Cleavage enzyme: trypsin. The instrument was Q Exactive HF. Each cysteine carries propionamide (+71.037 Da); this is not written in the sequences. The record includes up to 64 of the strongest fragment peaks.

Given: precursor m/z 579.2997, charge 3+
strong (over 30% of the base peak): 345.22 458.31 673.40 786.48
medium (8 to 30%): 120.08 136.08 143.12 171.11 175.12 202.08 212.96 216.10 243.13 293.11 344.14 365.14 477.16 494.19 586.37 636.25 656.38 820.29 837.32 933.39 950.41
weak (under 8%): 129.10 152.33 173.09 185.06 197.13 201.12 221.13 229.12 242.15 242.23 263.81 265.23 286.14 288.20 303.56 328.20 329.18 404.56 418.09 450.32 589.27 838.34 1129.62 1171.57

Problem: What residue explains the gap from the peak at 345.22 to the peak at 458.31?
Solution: The observed gap, 113.09, agrees with the residue mass of leucine or isoleucine (L/I), 113.08.

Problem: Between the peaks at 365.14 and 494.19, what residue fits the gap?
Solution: The gap is 129.05, which matches glutamate (E), residue mass 129.04.

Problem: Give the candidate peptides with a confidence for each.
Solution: SNYELN(deam)DILSQLGIR [95%]

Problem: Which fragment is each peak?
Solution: y1 +R = 175.12, y2 +I = 288.20, y3 +G = 345.22, y4 +L = 458.31, y5 +Q = 586.37, y6 +S = 673.40, y7 +L = 786.48, y10 +N(deam)DI = 1129.62, b2 +SN = 202.08, b3 +Y = 365.14, b4 +E = 494.19, b7 +LN(deam)D = 837.32, b8 +I = 950.41, y3-NH3 = 328.20, y6-NH3 = 656.38, b2-NH3 = 185.06, b4-NH3 = 477.16, b5-H2O = 589.27, b7-NH3 = 820.29, b8-NH3 = 933.39, LG-CO internal = 143.12, LG internal = 171.11, LS internal = 201.12, SQ internal = 216.10, LN(deam) internal = 229.12, QL internal = 242.15, EL internal = 243.13, YE internal = 293.11, LSQ internal = 329.18, LN(deam)D internal = 344.14, imm(Y) = 136.08